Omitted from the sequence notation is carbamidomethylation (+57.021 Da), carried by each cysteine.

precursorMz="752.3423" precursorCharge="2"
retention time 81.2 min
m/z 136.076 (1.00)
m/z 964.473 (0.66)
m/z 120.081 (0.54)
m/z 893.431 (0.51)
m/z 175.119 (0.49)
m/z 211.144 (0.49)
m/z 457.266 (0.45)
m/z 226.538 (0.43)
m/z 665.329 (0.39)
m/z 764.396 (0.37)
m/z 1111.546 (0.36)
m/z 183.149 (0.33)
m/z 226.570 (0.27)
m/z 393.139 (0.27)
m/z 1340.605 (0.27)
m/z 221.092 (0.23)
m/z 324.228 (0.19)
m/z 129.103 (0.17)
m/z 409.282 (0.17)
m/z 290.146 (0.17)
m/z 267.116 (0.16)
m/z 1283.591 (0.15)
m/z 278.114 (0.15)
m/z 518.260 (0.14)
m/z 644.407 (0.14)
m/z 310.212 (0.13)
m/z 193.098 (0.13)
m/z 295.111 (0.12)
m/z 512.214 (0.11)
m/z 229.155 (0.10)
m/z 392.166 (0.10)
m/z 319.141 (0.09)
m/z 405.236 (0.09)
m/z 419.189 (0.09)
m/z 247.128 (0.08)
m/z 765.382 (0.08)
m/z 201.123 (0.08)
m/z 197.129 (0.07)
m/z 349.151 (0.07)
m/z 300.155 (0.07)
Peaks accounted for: 175.119 (y1+), 290.146 (y2+), 419.189 (y3+), 518.260 (y4+), 665.329 (y5+), 764.396 (y6+), 893.431 (y7+), 964.473 (y8+), 1111.546 (y9+), 1283.591 (y11+), 1340.605 (y12+), 221.092 (b2+), 278.114 (b3+), 393.139 (b4+), 193.098 (a2+), 300.155 (internal-AEV), 120.081 (imm. F), 136.076 (imm. Y)
Top candidate: YGGDFAEVFVEDR - 0.99
Modifications: none; Theoretical neutral mass: 1502.6678 Da; Error: +1.5 ppm; Share of listed intensity explained: 60%; Bonds covered: 12 of 12; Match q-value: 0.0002; Source protein: TldD/PmbA family protein (CBS1_07075, A0ABX5QSL0); Protein's organism: Fervidobacterium changbaicum; Neutral mass: 1502.670 Da; Residues the ladder does not order: none

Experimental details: The sample derives from Fervidobacterium changbaicum. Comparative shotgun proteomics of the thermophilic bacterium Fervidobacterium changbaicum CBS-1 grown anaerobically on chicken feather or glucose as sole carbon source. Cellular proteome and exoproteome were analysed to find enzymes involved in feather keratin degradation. Experimental condition: strain: CBS-1; genome: CP026721. The peptides result from digestion with trypsin. The instrument in this experiment was Orbitrap Exploris 480.